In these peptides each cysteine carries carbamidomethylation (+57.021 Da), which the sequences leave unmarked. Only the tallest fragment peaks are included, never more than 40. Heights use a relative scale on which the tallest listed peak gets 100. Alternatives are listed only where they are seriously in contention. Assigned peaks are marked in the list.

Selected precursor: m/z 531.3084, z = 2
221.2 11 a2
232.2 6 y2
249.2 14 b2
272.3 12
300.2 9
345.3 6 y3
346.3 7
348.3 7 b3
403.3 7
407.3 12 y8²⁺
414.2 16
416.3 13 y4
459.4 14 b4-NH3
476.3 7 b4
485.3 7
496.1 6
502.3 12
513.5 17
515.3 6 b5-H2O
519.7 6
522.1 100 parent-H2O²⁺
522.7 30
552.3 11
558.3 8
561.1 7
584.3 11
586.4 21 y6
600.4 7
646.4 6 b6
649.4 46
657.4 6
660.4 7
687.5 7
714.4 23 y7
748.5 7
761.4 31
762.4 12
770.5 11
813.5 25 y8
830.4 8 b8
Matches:
- TFVQGLAIGR: 0.99
PTMs: none; Chemical formula: C48H80N14O13; Calculated monoisotopic mass: 1060.6029 Da; Error: -0.6 ppm; Matched intensity: 48%; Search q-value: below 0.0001; Residues the ladder does not order: T1-F2, G5-L6, G9-R10

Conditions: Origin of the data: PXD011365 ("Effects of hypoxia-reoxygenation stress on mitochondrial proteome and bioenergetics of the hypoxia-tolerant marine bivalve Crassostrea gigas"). Sample species: Magallana gigas. Recorded for this sample: material: gill mitochondria; extract: phosphoprotein-enriched mitochondrial proteins. Cleaved with trypsin. Fragment m/z values are accurate only to about 0.5.